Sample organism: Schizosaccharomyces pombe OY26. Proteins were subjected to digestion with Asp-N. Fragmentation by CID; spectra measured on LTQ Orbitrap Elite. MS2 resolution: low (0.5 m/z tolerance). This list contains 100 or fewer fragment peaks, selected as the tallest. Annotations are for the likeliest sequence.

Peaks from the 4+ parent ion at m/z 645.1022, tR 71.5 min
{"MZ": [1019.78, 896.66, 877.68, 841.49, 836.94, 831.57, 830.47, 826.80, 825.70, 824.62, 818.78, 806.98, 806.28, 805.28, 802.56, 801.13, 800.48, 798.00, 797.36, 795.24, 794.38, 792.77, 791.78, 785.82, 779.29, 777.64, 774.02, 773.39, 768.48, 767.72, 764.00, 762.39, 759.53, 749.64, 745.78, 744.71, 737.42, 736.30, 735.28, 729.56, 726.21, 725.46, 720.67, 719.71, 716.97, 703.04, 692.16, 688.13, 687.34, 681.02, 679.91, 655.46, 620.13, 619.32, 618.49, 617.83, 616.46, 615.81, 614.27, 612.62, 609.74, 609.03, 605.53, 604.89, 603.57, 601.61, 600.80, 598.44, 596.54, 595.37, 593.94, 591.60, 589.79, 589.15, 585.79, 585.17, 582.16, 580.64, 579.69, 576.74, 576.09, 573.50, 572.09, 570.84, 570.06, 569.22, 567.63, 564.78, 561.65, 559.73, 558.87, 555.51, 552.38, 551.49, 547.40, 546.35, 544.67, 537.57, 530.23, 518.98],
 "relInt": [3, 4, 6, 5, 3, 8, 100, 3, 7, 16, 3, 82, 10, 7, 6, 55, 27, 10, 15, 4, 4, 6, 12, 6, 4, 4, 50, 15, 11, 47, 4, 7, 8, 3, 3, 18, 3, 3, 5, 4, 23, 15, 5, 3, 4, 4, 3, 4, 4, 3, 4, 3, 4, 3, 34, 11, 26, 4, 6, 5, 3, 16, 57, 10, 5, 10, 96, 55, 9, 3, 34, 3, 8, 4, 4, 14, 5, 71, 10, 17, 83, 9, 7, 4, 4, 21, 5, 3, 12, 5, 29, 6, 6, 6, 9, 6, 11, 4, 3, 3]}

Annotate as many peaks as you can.
726.21: y8+; 598.44: y13++; 530.23: b5+; 830.47: b24+++

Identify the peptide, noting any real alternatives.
{"DKNATARERVLKGLEAVANHGSVAA": "98%"}

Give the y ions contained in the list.
y8 and y13.

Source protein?
Elongation factor 3 (tef3, O94489), residues 63 to 87.